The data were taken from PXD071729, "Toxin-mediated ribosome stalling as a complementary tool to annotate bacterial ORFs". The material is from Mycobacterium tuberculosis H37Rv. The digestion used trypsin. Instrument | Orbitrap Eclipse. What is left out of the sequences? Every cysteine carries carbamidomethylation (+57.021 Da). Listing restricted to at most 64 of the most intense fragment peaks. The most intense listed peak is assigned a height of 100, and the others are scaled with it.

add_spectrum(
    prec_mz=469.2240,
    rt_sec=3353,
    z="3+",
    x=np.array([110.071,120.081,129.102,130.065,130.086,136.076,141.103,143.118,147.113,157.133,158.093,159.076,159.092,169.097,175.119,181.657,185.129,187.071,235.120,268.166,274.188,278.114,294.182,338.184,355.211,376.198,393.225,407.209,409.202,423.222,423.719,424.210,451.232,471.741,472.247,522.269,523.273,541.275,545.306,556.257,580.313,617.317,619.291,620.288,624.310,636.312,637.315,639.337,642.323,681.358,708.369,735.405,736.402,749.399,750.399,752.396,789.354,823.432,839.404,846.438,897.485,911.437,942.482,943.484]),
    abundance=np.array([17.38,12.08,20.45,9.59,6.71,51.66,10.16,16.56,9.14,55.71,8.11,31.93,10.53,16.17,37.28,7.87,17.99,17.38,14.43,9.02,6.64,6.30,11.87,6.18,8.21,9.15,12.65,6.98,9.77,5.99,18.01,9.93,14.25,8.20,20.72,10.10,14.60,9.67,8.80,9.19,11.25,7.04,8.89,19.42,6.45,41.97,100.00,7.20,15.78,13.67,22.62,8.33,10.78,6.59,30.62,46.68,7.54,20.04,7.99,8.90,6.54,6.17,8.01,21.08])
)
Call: YPAVWM(ox)TGEHAK [highly likely, 90%]
PTMs: oxidation on M6
Molecular formula: C64H92N16O18S
Calculated mass: 1404.6496 Da
Error: +0.4 ppm
Matched intensity: 18%
Backbone bonds with an ion: 5 of 11
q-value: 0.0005
Source protein: Iron-sulfur cluster assembly SufBD family protein Rv1461 (Rv1461, P9WFP7)
Location: 680-691
Species: Mycobacterium tuberculosis
Order not fixed by the main ion series: Y1-W5, G8-E9, H10-A11
Identified fragments: y1 at 147.113, y3 at 355.211, y5 at 541.275, y6 at 642.323, y7 at 789.354, b5 at 617.317, y1-H2O at 129.102, y1-NH3 at 130.086, y3-NH3 at 338.184, y6-H2O at 624.310, y8-CH4SO at 911.437, imm H at 110.071, imm Y at 136.076, imm W at 159.092
Further peaks fit a co-eluting peptide: LAATELYR, charge 2, m/z 468.76; its peaks: y1 at 175.119, b2 at 185.129, y4 at 580.313, y5 at 681.358, y6 at 752.396, y7 at 823.432